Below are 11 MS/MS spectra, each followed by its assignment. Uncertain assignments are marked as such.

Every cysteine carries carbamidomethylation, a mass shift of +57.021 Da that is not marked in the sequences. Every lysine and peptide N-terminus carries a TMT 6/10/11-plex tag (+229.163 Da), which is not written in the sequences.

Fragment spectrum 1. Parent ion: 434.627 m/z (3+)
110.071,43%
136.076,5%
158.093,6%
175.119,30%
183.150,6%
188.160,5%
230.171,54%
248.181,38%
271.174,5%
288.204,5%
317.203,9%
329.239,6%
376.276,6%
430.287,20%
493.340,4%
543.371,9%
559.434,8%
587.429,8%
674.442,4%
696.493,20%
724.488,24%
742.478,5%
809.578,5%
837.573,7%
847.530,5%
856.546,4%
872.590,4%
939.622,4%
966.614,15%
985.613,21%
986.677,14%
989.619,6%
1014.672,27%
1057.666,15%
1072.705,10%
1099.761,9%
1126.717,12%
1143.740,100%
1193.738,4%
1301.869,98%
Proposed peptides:
  SLINKLR, strong, 95%
Monoisotopic mass: 1300.8597 Da | Taxon: Homo sapiens
Identified fragments:
- y1, 175.119
- y2, 288.204
- y5, 872.590
- y6(2+), 493.340
- b1, 317.203
- b2, 430.287
- b3, 543.371
- b5, 1014.672
- y1-17, 158.093
- y2-17, 271.174
- y4-17, 742.478
- a5, 986.677
- parent, 1301.869
- tag ion, 230.171

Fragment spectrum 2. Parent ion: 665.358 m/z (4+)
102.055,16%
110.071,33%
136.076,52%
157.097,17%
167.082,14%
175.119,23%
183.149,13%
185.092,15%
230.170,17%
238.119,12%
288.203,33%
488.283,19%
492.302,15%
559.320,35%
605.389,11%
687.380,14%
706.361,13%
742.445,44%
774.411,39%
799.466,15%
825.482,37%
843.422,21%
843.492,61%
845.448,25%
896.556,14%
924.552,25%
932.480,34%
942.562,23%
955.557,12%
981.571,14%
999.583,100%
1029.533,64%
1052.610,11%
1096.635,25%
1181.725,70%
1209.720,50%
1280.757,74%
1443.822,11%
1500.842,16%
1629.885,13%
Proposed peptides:
  YVIHTVGPIAYGEPSASQAAELR, very strong, 99%
Monoisotopic mass: 2657.4016 Da | Taxon: Homo sapiens
Identified fragments:
- y1, 175.119
- y2, 288.203
- y4, 488.283
- y5, 559.320
- y6, 687.380
- y7, 774.411
- y8, 845.448
- y9, 932.480
- y10, 1029.533
- b2, 492.302
- b3, 605.389
- b4, 742.445
- b5, 843.492
- b6, 942.562
- b7, 999.583
- b8, 1096.635
- b9, 1209.720
- b10, 1280.757
- b11, 1443.822
- b12, 1500.842
- b13, 1629.885
- b5-18, 825.482
- b6-18, 924.552
- b7-18, 981.571
- a9, 1181.725
- int VG, 157.097
- int PS-18, 167.082
- int PS, 185.092
- Imm-E, 102.055
- Imm-H, 110.071
- Imm-Y, 136.076
- tag ion, 230.170

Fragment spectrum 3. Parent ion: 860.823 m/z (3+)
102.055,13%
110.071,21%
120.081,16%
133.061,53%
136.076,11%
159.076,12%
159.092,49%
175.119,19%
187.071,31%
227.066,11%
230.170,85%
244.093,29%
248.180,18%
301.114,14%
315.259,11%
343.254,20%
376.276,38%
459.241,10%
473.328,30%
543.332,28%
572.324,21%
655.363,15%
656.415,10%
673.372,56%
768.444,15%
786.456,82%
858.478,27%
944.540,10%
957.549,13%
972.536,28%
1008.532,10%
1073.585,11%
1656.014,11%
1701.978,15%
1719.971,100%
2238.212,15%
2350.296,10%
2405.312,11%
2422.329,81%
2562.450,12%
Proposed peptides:
  LAEISDVWEEMKTTLK, strong, 90%
Monoisotopic mass: 2579.4489 Da | Taxon: Homo sapiens
Identified fragments:
- y1, 376.276
- y15, 2238.212
- b1, 343.254
- b3, 543.332
- b4, 656.415
- b6, 858.478
- b7, 957.549
- a1, 315.259
- Imm-E, 102.055
- Imm-W, 159.092
- tag ion, 230.170

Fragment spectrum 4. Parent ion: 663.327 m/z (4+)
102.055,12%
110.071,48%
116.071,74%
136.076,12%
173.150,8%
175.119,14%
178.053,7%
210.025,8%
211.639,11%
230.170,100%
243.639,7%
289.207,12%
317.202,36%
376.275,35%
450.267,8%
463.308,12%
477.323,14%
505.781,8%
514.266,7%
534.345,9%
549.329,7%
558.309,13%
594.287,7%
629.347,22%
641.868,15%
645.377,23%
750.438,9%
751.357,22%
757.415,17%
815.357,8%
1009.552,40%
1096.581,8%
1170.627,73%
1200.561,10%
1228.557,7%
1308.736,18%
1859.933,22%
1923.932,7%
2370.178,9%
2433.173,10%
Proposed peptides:
  M(+15.99)HEGDEGPGHHHKPGLGEGTP, weak, 60%
Identified fragments:
- y1, 116.071
- b2, 514.266
- b5, 815.357
- b13, 1923.932
- b2-64, 450.267
- b5-64, 751.357
- b10-64, 1228.557
- b13-64, 1859.933
- b19-64, 2370.178
- Imm-E, 102.055
- Imm-H, 110.071
- tag ion, 230.170

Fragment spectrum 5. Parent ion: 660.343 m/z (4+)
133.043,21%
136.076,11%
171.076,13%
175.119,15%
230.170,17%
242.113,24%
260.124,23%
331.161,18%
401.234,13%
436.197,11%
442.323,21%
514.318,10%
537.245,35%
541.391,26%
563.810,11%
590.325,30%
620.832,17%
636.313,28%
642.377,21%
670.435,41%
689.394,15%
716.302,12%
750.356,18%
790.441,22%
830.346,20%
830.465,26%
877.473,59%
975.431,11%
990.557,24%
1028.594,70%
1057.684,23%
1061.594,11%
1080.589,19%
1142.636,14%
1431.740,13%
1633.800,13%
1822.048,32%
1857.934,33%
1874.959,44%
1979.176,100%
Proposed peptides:
  GNIQLSYSDGDDCGHGKK, strong, 90%
Monoisotopic mass: 2637.3425 Da | Taxon: Homo sapiens
Identified fragments:
- y9, 1431.740
- y11, 1633.800
- b2, 401.234
- b3, 514.318
- b4, 642.377
- Imm-C(cam), 133.043
- Imm-Y, 136.076
- tag ion, 230.170

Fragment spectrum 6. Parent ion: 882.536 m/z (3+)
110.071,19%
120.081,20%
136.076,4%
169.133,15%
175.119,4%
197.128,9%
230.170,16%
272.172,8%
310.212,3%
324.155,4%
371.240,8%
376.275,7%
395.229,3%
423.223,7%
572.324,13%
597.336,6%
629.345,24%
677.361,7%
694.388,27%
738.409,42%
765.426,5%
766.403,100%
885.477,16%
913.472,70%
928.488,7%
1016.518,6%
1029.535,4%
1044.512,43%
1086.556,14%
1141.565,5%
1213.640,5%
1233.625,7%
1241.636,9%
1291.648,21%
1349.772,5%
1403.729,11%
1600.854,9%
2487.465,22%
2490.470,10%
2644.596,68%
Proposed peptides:
  YEEIVKEVSTYIKK, weak, 60%
Identified fragments:
- y1, 376.275
- b7, 1349.772
- Imm-Y, 136.076
- tag ion, 230.170

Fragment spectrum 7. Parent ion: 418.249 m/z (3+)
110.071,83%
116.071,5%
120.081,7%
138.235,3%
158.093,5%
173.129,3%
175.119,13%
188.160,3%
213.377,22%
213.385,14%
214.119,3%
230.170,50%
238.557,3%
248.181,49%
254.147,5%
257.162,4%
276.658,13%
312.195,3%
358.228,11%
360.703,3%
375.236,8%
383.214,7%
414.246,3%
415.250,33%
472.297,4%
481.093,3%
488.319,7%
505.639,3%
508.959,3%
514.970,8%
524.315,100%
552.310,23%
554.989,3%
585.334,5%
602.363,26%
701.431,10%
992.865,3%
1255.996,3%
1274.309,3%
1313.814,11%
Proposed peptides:
  QGHVNLTVR, very strong, 99%
Monoisotopic mass: 1251.7251 Da | Taxon: Homo sapiens
Identified fragments:
- y1, 175.119
- y3, 375.236
- y4, 488.319
- y5, 602.363
- y6, 701.431
- b1, 358.228
- b2, 415.250
- b3, 552.310
- b3(2+), 276.658
- b5(2+), 383.214
- y1-17, 158.093
- y2-17, 257.162
- y5-17, 585.334
- a3, 524.315
- int VN, 214.119
- Imm-H, 110.071
- tag ion, 230.170

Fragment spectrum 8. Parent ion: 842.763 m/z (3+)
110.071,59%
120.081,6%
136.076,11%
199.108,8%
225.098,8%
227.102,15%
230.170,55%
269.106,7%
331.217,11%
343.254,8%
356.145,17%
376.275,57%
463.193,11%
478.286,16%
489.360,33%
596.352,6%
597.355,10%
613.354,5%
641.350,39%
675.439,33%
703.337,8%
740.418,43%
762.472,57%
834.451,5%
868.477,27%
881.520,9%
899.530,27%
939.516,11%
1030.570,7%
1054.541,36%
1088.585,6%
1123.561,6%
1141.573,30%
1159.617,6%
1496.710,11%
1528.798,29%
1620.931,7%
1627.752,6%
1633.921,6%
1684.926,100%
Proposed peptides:
  TFYVQADSPEEMHSWIK, very strong, 99%
Monoisotopic mass: 2525.2666 Da | Taxon: Homo sapiens
Identified fragments:
- y1, 376.275
- y2, 489.360
- y3, 675.439
- y4, 762.472
- y5, 899.530
- y6, 1030.570
- y7, 1159.617
- b1, 331.217
- b2, 478.286
- b3, 641.350
- b4, 740.418
- b5, 868.477
- b6, 939.516
- b7, 1054.541
- b8, 1141.573
- b11, 1496.710
- b12, 1627.752
- y5-18, 881.520
- b8-18, 1123.561
- a3, 613.354
- int PE-28, 199.108
- int HS, 225.098
- int PE, 227.102
- int MH, 269.106
- int PEE, 356.145
- Imm-H, 110.071
- Imm-F, 120.081
- Imm-Y, 136.076
- tag ion, 230.170

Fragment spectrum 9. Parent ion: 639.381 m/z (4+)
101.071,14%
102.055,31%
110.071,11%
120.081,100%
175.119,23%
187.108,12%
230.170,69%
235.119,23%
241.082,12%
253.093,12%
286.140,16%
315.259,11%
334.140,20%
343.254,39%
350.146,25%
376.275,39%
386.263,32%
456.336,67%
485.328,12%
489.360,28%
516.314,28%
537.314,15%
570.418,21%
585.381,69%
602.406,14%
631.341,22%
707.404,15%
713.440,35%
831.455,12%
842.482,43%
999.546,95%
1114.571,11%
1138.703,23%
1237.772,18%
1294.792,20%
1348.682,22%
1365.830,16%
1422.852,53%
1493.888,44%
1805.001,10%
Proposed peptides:
  QKYFLVGAGAIGCELLK, very strong, 99%
Monoisotopic mass: 2553.4961 Da | Taxon: Homo sapiens
Identified fragments:
- y1, 376.275
- y2, 489.360
- b5, 1138.703
- b6, 1237.772
- b7, 1294.792
- b8, 1365.830
- b9, 1422.852
- b10, 1493.888
- Imm-Q, 101.071
- Imm-E, 102.055
- Imm-F, 120.081
- tag ion, 230.170

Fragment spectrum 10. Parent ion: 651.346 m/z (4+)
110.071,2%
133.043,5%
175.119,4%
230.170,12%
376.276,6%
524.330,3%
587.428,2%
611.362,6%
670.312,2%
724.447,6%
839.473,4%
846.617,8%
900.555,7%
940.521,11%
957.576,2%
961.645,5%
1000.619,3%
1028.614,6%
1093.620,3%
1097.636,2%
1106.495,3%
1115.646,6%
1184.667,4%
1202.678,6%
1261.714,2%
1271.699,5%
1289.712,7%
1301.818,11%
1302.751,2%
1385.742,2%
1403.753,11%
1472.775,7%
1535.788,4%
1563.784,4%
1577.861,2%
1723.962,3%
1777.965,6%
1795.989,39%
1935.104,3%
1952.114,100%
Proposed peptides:
  KPTDGASSSNCVTDISHLVR, very strong, 99%
Monoisotopic mass: 2601.3586 Da | Taxon: Homo sapiens
Identified fragments:
- y1, 175.119
- y4, 524.330
- y5, 611.362
- y6, 724.447
- y7, 839.473
- y8, 940.521
- b1, 587.428
- b4, 900.555
- b5, 957.576
- b6, 1028.614
- b7, 1115.646
- b8, 1202.678
- b9, 1289.712
- b10, 1403.753
- b11, 1563.784
- b7-18, 1097.636
- b8-18, 1184.667
- b9-18, 1271.699
- b10-18, 1385.742
- a6, 1000.619
- a9, 1261.714
- a11, 1535.788
- Imm-H, 110.071
- Imm-C(cam), 133.043
- tag ion, 230.170

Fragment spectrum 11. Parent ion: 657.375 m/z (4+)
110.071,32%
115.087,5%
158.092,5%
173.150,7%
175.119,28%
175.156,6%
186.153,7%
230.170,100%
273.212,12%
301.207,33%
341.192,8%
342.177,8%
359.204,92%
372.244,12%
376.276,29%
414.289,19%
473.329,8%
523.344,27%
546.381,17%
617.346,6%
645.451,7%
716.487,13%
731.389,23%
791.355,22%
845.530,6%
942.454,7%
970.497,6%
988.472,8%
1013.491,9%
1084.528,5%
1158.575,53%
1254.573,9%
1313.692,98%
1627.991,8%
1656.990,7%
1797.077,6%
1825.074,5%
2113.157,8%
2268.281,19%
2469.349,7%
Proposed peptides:
  AAGKAPESEKPAQSLDPSR, strong, 90%
Monoisotopic mass: 2625.4695 Da | Taxon: Homo sapiens
Identified fragments:
- y1, 175.119
- y3, 359.204
- y9, 970.497
- b1, 301.207
- b2, 372.244
- b10, 1656.990
- b12, 1825.074
- b16, 2268.281
- y1-17, 158.092
- y3-18, 341.192
- y3-17, 342.177
- a1, 273.212
- a12, 1797.077
- tag ion, 230.170

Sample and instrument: Origin (species): Homo sapiens. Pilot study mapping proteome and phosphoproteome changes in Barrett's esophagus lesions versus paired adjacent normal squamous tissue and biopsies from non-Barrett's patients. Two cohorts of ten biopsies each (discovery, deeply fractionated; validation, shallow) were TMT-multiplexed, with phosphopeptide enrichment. Peptides were generated by digestion with trypsin. These spectra were measured on Q Exactive HF-X. Fragment peaks have been charge-reduced to 1+ wherever their charge could be determined.